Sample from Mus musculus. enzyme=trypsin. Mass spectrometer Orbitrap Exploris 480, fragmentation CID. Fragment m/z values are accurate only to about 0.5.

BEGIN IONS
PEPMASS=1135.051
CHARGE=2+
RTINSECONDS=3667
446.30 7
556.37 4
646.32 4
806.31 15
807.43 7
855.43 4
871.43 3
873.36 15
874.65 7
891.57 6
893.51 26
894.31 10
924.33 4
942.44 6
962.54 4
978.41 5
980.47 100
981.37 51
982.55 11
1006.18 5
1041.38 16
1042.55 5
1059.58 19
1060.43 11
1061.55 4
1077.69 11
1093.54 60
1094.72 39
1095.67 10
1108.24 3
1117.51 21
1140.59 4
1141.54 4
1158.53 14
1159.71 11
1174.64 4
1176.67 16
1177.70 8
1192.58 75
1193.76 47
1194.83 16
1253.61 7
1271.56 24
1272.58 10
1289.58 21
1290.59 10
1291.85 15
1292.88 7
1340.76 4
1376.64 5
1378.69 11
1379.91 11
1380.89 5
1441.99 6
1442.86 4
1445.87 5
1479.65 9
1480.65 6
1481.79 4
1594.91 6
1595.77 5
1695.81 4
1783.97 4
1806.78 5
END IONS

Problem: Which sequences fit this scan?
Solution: EELDSTDTSVVISSC[+57.0215]SLAEAR
How sure: 0.99

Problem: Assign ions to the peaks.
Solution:
446.30: y4
556.37: b5-H2O
646.32: y6
806.31: y7
807.43: y7 M+1
873.36: b8-H2O
891.57: b8
893.51: y8
962.54: y9-H2O
978.41: b9
980.47: y9
981.37: y9 M+1
1006.18: y19²⁺
1059.58: b10-H2O
1060.43: b10-H2O M+1
1077.69: b10
1093.54: y10
1094.72: y10 M+1
1158.53: b11-H2O
1159.71: b11-H2O M+1
1174.64: y11-H2O
1176.67: b11
1177.70: b11 M+1
1192.58: y11
1193.76: y11 M+1
1271.56: b12-H2O
1272.58: b12-H2O M+1
1289.58: b12
1290.59: b12 M+1
1291.85: y12
1292.88: y12 M+1
1376.64: b13
1378.69: y13
1445.87: b14-H2O
1479.65: y14
1480.65: y14 M+1
1594.91: y15
1695.81: y16

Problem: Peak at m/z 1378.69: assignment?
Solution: The ion y13 gives the peak at m/z 1378.69; it corresponds to the last 13 residues (SVVISSCSLAEAR), charge 1+.

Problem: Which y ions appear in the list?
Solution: y4, y6, y7, y8, y9, y10, y11, y12, y13, y14, y15, y16 and y19.

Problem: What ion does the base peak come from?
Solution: The ion y9 gives the peak at m/z 980.47; it corresponds to the last 9 residues (SSCSLAEAR), charge 1+.

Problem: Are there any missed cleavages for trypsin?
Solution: None.